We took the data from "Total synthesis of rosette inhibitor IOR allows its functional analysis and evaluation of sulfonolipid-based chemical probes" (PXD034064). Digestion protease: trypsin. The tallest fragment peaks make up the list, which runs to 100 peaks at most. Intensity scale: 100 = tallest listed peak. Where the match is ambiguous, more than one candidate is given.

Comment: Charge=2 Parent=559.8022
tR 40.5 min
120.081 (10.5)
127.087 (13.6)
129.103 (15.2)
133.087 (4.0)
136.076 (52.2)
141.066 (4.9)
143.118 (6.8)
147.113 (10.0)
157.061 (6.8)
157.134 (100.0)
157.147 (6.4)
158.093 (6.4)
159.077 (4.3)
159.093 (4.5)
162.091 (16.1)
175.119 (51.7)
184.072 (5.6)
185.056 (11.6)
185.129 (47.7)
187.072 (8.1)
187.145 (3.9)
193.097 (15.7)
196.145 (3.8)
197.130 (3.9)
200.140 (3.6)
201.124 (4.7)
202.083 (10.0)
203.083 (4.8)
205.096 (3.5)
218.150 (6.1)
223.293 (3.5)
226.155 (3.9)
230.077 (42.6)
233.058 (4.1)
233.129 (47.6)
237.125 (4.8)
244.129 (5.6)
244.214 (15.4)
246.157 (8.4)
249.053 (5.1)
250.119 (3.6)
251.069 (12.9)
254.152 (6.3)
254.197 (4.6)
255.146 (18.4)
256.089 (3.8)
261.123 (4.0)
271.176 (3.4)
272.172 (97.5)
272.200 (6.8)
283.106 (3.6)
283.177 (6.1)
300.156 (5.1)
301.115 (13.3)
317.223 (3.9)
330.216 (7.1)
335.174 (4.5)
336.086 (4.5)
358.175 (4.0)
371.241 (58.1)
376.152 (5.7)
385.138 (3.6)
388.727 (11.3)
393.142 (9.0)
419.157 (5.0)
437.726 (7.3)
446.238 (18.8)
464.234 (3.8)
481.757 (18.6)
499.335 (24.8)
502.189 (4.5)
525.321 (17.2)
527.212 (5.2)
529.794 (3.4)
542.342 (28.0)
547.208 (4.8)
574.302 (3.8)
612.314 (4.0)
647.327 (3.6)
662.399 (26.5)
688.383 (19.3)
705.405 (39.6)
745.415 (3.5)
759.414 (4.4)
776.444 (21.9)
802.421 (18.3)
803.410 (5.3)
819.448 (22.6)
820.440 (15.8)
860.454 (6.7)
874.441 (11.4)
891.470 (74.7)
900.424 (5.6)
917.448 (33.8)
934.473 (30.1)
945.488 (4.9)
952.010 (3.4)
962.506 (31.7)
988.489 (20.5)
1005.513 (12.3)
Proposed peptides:
1. LADNYK[Carbamyl]VPR (prob. 0.75)
2. [Carbamyl]-LADNYKVPR (prob. 0.15)
Positional isomers that this scan does not fully resolve.
From protein: Elongation factor G (fusA, A0A918Q9Z0)
What each peak is, assuming the first:
175.119 → y1 +R
272.172 → y2 +P
371.241 → y3 +V
542.342 → y4 +K[Carbamyl]
705.405 → y5 +Y
819.448 → y6 +N
934.473 → y7 +D
1005.513 → y8 +A
185.129 → b2 +LA
300.156 → b3 +D
158.093 → y1-NH3
255.146 → y2-NH3
688.383 → y5-NH3
802.421 → y6-NH3
917.448 → y7-NH3
988.489 → y8-NH3
464.234 → b8-NH3++
157.134 → a2
159.077 → int(AD-CO)
187.072 → int(AD)
197.130 → int(VP)
202.083 → int(DN-CO)
230.077 → int(DN)
271.176 → int(K[Carbamyl]V)
301.115 → int(ADN)
335.174 → int(YK[Carbamyl])
393.142 → int(DNY)
136.076 → Imm-Y